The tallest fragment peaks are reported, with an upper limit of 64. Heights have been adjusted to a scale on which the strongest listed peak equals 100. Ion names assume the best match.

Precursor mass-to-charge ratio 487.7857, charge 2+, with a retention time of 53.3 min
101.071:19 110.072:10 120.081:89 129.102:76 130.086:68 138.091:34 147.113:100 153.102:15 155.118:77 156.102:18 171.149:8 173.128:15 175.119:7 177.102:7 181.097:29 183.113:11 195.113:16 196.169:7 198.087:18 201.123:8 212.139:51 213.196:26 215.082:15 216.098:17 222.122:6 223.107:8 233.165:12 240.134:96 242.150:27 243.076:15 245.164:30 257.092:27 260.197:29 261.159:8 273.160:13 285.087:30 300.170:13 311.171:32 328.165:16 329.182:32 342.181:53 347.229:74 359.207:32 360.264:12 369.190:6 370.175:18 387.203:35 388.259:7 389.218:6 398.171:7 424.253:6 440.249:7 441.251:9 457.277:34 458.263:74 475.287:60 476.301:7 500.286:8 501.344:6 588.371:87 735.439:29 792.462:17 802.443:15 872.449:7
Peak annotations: 147.11 is y1 +K, 260.20 is y2 +L, 388.26 is y3 +Q, 475.29 is y4 +S, 300.17 is b3 +KGN, 500.29 is b5 +IS, 129.10 is y1-H2O, 130.09 is y1-NH3, 457.28 is y4-H2O, 458.26 is y4-NH3, 311.17 is int. SQL-H2O, 329.18 is int. SQL, 101.07 is immonium Q
Possible identities:
1) KGNISSQLK, probability 0.75
2) KGNSISQLK, probability 0.20
Neutral mass: 973.557 Da

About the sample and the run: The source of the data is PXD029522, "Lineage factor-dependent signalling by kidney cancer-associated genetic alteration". Species of origin: Homo sapiens. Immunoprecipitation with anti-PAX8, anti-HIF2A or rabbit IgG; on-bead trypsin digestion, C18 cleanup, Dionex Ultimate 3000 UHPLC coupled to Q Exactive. Enzymatic digestion was performed using trypsin. MS2 spectra: HCD, acquired on Q Exactive.